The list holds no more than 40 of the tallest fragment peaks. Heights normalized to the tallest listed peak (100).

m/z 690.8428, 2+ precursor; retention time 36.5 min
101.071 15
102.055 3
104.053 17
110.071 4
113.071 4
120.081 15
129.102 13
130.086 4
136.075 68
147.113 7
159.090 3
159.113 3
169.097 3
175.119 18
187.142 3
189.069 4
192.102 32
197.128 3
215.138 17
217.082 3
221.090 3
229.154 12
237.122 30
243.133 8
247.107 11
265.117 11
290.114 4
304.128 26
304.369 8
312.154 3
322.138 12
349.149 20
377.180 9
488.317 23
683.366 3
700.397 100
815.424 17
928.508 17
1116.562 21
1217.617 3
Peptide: YTGMLDPDLVTR
Reliability: confident
PTMs: none
Calculated mass: 1379.6755 Da
Error: -3.2 ppm
Intensity explained: 67%
Bonds covered: 8 of 11
Peak annotations:
101.071 15 ?
102.055 3 ?
104.053 17 Imm-M
110.071 4 ?
113.071 4 ?
120.081 15 ?
129.102 13 ?
130.086 4 ?
136.075 68 Imm-Y
147.113 7 ?
159.090 3 ?
159.113 3 ?
169.097 3 ?
175.119 18 y1
187.142 3 ?
189.069 4 int. GM
192.102 32 ?
197.128 3 ?
215.138 17 ?
217.082 3 ?
221.090 3 ?
229.154 12 ?
237.122 30 a2
243.133 8 ?
247.107 11 b2-H2O
265.117 11 b2
290.114 4 int. TGM
304.128 26 b3-H2O
304.369 8 ?
312.154 3 ?
322.138 12 b3
349.149 20 ?
377.180 9 ?
488.317 23 y4
683.366 3 y6-NH3
700.397 100 y6
815.424 17 y7
928.508 17 y8
1116.562 21 y10
1217.617 3 y11

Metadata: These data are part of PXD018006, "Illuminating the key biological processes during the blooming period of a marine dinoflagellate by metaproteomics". The sample comes from Prorocentrum donghaiense. Sample details: material: cells (field phytoplankton); setting: coastal sea, dinoflagellate bloom area; extract: tryptic peptides, high-pH reversed-phase fraction. Proteins were cut into peptides with trypsin. The instrument in this experiment was Q Exactive HF; ions were fragmented by HCD.